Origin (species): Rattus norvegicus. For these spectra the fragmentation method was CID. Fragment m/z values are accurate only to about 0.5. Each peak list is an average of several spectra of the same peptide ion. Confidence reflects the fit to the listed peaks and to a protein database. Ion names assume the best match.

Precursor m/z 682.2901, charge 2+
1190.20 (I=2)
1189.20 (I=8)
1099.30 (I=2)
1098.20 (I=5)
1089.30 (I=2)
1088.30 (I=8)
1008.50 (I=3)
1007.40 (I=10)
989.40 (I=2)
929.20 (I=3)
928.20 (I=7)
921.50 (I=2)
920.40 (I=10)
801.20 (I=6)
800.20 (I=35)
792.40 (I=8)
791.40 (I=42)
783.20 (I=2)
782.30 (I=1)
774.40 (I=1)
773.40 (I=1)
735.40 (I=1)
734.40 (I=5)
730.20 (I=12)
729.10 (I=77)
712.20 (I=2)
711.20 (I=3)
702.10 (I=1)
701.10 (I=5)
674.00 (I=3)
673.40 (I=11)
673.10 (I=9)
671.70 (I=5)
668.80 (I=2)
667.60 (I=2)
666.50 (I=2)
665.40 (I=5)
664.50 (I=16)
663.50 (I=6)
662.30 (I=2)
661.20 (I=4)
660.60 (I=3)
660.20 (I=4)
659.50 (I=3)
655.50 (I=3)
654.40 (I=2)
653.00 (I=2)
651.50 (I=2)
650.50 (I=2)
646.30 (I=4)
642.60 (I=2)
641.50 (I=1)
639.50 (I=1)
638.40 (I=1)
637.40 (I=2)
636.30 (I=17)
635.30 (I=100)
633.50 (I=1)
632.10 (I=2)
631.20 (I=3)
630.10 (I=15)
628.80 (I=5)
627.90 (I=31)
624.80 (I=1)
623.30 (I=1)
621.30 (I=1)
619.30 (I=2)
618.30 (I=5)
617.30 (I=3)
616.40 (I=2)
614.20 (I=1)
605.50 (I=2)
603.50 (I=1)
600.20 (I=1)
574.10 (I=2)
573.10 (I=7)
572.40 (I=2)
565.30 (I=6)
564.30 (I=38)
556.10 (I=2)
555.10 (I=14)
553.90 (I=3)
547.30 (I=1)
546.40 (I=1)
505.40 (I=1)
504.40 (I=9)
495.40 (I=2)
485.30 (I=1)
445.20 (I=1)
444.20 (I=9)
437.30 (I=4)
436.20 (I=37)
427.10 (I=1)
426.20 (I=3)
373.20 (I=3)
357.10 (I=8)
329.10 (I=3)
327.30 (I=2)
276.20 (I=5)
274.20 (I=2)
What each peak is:
y2 276.20
y3 436.20
y4 564.30
y5 635.30
y6 734.40
y7 791.40
y8 920.40
y9 1007.40
y9(2+) 504.40
b3 357.10
b4 444.20
b5 573.10
b6 630.10
b7 729.10
b8 800.20
b9 928.20
b10 1088.30
y5-H2O 617.30
y5-NH3 618.30
b4-H2O 426.20
b5-H2O 555.10
b7-H2O 711.20
b8-NH3 783.20
a3 329.10
precursor-H2O(2+) 673.40
y3 isotope 437.30
b4 isotope 445.20
y4 isotope 565.30
b5 isotope 574.10
y5-NH3 isotope 619.30
b6 isotope 631.20
y5 isotope 636.30
b7 isotope 730.20
y6 isotope 735.40
y7 isotope 792.40
b8 isotope 801.20
y8 isotope 921.50
b9 isotope 929.20
y9 isotope 1008.50
b10 isotope 1089.30
Best match: C[+39.9949]NVSEGVAQC[+57.0215]TR (99%)
Modified residues: cyclised carbamidomethylation on C1 and carbamidomethylation on C10
Calculated mass: 1362.5656 Da
Intensity explained: 74%
Residues whose order the peaks leave open: C1-V3, T11-R12